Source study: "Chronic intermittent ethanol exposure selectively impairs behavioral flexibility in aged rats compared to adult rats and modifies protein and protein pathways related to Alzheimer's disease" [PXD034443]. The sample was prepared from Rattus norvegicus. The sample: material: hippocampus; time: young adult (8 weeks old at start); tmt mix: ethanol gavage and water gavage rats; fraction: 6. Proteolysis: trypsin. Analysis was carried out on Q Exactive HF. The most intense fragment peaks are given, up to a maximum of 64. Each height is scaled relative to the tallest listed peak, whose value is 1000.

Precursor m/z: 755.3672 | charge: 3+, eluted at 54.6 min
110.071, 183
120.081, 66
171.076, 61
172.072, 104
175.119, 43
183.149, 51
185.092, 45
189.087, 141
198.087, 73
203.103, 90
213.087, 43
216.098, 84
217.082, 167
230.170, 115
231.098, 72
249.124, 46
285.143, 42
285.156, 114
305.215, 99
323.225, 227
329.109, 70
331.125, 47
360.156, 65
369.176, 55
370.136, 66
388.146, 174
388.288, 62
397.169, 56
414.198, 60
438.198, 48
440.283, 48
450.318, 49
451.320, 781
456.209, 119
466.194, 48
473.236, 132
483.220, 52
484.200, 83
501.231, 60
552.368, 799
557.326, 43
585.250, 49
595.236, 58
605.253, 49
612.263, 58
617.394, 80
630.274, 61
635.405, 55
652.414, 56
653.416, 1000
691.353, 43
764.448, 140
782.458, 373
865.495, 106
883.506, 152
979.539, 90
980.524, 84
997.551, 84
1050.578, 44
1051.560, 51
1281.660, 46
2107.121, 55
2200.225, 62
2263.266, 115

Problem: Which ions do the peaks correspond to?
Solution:
451.320	y1
552.368	y2
653.416	y3
782.458	y4
883.506	y5
997.551	y6
217.082	b2
331.125	b3
388.146	b4
501.231	b5
630.274	b6
635.405	y3-H2O
764.448	y4-H2O
865.495	y5-H2O
979.539	y6-H2O
980.524	y6-NH3
1050.578	y7-H2O
1051.560	y7-NH3
1281.660	y10-H2O
370.136	b4-H2O
483.220	b5-H2O
484.200	b5-NH3
612.263	b6-H2O
189.087	a2
473.236	a5
172.072	internal-NG
185.092	internal-TT-H2O
198.087	internal-NT-H2O
203.103	internal-TT
213.087	internal-TE-H2O
216.098	internal-NT
231.098	internal-TE
249.124	internal-FT
285.156	internal-NGL
414.198	internal-ENGL
120.081	immonium F
305.215	tag ion

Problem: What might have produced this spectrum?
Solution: SENGLEFTSSGSANTETTK(tmtpro), probability 99%

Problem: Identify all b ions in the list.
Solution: b2, b3, b4, b5 and b6.